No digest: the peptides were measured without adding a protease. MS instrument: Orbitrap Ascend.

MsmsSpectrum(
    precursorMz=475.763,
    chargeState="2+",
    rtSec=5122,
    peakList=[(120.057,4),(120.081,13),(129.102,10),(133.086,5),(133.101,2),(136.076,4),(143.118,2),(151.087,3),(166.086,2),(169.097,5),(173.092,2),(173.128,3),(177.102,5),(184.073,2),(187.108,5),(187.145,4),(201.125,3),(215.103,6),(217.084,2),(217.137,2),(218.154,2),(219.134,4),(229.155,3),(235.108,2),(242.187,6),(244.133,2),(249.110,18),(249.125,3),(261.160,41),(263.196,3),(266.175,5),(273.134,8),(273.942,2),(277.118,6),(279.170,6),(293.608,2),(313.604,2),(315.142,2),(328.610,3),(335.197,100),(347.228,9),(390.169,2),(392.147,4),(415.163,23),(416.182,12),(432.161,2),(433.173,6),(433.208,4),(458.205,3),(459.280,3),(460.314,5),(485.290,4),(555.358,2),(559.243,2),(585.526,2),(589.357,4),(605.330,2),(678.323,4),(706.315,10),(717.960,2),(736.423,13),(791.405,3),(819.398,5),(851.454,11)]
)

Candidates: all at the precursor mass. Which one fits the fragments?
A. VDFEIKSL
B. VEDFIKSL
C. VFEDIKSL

A
Ion matches (b and y): 7 for A, 4 for B and 4 for C.

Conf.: very high
Ion assignments:
| m/z | ion |
|---|---|
| 120.081 | imm. F |
| 187.108 | a2 |
| 201.125 | y2-H2O |
| 215.103 | b2 |
| 219.134 | y2 |
| 347.228 | y3 |
| 460.314 | y4 |
| 589.357 | y5 |
| 736.423 | y6 |
| 851.454 | y7 |